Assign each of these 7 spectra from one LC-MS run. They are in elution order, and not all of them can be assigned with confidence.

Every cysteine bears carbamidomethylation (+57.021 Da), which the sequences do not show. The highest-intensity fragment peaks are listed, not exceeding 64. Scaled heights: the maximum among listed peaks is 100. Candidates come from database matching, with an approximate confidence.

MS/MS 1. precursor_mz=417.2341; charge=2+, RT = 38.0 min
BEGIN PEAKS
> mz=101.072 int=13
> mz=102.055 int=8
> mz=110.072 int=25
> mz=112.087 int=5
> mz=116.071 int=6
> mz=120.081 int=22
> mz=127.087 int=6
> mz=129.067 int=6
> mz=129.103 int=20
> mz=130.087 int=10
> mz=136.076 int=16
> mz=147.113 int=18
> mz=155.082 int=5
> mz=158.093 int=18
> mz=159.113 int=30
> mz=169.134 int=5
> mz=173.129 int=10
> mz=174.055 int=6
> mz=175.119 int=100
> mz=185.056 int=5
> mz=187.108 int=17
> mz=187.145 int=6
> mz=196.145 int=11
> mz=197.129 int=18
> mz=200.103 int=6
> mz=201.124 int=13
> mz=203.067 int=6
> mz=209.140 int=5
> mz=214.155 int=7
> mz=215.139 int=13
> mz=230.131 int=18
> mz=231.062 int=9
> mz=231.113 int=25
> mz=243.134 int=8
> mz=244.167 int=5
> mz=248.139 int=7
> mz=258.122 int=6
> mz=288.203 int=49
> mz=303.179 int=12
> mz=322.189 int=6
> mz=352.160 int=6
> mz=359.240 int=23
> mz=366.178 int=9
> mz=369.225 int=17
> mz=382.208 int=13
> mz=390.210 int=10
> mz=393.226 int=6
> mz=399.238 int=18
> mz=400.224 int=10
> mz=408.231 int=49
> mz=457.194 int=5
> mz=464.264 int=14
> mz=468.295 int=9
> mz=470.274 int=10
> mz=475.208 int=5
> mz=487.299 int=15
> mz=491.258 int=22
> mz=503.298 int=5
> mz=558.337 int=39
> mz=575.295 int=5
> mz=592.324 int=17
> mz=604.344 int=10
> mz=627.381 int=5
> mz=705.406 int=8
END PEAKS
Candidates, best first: {"QFAQALR": "98%"}
Mass error: -2.3 ppm
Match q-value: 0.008
Organism: Homo sapiens
Neutral mass: 832.454 Da
Interpreted peaks: 175.12 [y1], 288.20 [y2], 359.24 [y3], 487.30 [y4], 558.34 [y5], 705.41 [y6], 158.09 [y1-NH3], 470.27 [y4-NH3], 258.12 [b2-H2O], 101.07 [a1], 248.14 [a2], 408.23 [parent-H2O²⁺], 112.09 [R-NH3 immonium], 120.08 [F immonium]

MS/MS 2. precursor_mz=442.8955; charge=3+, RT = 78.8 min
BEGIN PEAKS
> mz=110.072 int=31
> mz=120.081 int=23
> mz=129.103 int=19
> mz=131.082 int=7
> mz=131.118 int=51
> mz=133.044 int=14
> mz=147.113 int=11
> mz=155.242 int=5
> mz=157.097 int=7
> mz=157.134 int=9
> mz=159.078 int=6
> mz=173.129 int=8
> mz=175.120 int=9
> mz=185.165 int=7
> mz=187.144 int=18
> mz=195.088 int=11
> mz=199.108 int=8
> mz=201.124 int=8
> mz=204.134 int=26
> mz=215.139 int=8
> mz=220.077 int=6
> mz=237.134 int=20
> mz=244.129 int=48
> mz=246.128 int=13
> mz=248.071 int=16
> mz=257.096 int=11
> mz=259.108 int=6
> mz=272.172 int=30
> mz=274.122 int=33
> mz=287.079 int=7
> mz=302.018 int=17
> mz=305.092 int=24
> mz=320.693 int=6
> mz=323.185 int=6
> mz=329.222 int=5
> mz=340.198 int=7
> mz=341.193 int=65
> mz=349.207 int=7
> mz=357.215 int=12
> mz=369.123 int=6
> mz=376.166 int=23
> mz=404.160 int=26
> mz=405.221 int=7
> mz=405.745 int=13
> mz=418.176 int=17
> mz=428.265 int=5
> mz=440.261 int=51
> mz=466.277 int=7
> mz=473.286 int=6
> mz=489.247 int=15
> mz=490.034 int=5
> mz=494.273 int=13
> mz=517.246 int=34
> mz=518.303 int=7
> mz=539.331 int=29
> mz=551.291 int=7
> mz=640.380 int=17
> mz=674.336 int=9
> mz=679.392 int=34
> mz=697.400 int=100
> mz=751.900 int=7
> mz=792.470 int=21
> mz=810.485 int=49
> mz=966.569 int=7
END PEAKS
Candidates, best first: none found
Neutral mass: 1325.665 Da

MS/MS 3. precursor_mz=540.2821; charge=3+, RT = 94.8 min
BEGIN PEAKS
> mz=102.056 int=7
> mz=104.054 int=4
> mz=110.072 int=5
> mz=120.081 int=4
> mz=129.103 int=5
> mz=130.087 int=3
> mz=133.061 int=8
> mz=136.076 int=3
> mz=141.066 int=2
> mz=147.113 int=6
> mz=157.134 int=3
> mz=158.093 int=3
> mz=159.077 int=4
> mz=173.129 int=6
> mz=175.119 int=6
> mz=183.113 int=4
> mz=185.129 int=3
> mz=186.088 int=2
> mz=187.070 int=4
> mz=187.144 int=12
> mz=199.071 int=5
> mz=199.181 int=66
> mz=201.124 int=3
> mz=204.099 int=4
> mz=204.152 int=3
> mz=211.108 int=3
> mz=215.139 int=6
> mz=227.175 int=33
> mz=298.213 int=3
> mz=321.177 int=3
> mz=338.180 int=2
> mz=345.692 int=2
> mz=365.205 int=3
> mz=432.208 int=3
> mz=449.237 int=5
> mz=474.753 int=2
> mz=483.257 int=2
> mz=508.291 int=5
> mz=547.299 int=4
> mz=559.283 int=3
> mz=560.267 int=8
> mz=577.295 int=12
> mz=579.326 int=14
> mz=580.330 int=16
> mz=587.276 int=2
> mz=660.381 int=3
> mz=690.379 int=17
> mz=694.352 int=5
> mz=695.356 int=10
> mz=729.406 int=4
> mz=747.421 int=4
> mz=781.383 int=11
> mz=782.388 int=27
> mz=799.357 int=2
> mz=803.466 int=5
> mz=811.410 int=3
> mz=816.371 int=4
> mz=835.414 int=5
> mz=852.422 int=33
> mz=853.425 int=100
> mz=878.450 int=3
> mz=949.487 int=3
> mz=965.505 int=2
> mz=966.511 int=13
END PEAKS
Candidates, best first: {"TLNATGEEIIQQSSK": "99%"}
Mass error: +2.2 ppm
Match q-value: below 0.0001
Organism: Homo sapiens
Neutral mass: 1617.824 Da
Interpreted peaks: 147.11 [y1], 321.18 [y3], 449.24 [y4], 577.30 [y5], 690.38 [y6], 345.69 [y6²⁺], 803.47 [y7], 215.14 [b2], 816.37 [b8], 129.10 [y1-H2O], 130.09 [y1-NH3], 432.21 [y4-NH3], 559.28 [y5-H2O], 560.27 [y5-NH3], 483.26 [b5-H2O], 799.36 [b8-NH3], 187.14 [a2], 102.06 [E immonium]
Probably co-isolated: LLASDAGLYR (2+), giving 175.12 [y1], 227.18 [b2], 298.21 [b3], 338.18 [y2], 508.29 [y4], 579.33 [y5], 694.35 [y6], 781.38 [y7], 852.42 [y8], 965.51 [y9]

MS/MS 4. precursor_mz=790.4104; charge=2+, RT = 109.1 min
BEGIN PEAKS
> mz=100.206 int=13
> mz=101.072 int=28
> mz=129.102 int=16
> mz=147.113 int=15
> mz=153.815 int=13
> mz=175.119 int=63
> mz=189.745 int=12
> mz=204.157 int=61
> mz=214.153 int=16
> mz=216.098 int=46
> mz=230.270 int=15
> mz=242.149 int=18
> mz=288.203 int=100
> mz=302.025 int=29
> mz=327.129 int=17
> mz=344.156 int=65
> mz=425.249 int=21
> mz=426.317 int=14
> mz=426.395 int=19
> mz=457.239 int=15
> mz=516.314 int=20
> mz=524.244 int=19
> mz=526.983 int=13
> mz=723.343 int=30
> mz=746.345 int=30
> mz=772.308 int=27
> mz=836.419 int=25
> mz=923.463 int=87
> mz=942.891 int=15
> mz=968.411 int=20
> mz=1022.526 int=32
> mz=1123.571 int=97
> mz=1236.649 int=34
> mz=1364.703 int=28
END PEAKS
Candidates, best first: no peptide assigned
Neutral mass: 1578.806 Da

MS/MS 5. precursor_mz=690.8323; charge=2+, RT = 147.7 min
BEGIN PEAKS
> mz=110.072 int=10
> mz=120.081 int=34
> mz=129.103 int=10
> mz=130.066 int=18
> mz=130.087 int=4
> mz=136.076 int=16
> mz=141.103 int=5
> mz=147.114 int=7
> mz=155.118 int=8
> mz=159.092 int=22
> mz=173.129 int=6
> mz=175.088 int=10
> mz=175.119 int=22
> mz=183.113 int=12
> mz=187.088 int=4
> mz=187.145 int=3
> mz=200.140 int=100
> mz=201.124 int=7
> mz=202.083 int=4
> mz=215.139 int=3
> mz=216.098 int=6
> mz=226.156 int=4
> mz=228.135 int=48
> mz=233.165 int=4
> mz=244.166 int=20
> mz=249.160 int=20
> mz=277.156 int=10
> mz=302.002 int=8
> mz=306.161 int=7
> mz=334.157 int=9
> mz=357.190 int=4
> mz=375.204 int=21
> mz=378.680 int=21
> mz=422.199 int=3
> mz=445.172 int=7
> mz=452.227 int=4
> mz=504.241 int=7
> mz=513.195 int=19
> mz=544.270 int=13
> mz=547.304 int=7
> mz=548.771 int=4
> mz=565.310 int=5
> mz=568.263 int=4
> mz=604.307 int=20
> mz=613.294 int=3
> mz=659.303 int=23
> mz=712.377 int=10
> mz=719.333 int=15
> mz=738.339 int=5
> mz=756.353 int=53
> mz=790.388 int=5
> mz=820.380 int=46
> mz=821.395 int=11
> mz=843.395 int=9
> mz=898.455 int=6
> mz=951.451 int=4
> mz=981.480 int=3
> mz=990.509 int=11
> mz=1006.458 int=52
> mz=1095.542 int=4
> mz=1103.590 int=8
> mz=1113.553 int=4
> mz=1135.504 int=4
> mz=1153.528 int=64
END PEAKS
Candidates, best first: {"NIFWTDSNLDR": "95%"}
Mass error: +2.2 ppm
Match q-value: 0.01
Organism: Homo sapiens
Neutral mass: 1379.650 Da
Interpreted peaks: 175.12 [y1], 604.31 [y5], 719.33 [y6], 820.38 [y7], 1006.46 [y8], 1153.53 [y9], 228.14 [b2], 375.20 [b3], 568.26 [y9-H2O²⁺], 357.19 [b3-H2O], 200.14 [a2], 202.08 [internal SN], 306.16 [internal FW-CO], 334.16 [internal FW], 120.08 [F immonium], 159.09 [W immonium]

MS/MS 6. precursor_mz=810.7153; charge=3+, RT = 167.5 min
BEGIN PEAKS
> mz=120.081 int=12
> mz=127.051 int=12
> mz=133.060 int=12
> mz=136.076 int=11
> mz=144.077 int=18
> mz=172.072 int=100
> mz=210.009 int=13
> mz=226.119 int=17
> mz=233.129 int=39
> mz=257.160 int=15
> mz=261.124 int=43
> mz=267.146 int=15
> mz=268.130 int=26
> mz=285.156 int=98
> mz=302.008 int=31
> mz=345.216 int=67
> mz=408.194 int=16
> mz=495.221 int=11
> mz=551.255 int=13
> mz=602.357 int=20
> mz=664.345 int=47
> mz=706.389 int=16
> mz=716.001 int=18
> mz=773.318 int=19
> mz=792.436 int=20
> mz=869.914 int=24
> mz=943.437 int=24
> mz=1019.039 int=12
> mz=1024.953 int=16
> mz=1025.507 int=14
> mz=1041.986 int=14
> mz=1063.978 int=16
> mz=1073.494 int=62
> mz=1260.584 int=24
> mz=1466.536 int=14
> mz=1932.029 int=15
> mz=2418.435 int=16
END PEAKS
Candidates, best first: {"NGLPYFSYDLGSGDTHTM(+15.99)IPTK": "90%"}
Mass error: +1.3 ppm
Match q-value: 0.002
Organism: Homo sapiens
Neutral mass: 2429.124 Da
Interpreted peaks: 345.22 [y3], 706.39 [y6], 1260.58 [y12], 869.91 [y16²⁺], 943.44 [y17²⁺], 1024.95 [y18²⁺], 1073.49 [y19²⁺], 716.00 [y19³⁺], 172.07 [b2], 285.16 [b3], 267.15 [b3-H2O], 268.13 [b3-NH3], 144.08 [a2], 257.16 [a3], 233.13 [internal PY-CO], 261.12 [internal PY], 408.19 [internal PYF], 495.22 [internal PYFS], 773.32 [internal PYFSYD], 120.08 [F immonium], 136.08 [Y immonium]

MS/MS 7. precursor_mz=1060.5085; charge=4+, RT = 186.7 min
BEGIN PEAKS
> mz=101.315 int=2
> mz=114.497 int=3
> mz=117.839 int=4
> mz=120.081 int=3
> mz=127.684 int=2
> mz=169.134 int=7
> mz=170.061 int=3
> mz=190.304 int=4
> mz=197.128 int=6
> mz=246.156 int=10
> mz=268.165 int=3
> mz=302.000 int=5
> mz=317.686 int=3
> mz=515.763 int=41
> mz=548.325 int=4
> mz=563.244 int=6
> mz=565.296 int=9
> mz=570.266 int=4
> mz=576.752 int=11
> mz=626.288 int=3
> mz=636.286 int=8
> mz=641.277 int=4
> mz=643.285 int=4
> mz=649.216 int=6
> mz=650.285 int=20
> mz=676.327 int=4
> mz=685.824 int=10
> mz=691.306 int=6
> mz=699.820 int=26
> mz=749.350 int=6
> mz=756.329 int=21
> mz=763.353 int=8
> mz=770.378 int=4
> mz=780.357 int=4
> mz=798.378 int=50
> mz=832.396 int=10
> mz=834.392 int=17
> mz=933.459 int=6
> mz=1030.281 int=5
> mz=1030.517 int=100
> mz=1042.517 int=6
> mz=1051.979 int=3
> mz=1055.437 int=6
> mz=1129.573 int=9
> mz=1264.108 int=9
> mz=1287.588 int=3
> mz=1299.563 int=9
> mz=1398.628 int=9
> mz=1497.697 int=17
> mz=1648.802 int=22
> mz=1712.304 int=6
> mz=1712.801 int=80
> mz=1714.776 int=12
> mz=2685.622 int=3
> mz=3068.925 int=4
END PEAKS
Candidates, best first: not identified
Neutral mass: 4238.005 Da

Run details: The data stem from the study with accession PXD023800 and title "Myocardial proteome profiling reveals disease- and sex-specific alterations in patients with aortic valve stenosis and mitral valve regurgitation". The sample under study is from Homo sapiens. Sample details: run type: pooled QC; method: Q Exactive HF-X, label-free data-dependent acquisition, unfractionated. For digestion, trypsin was used. MS/MS fragmentation: HCD.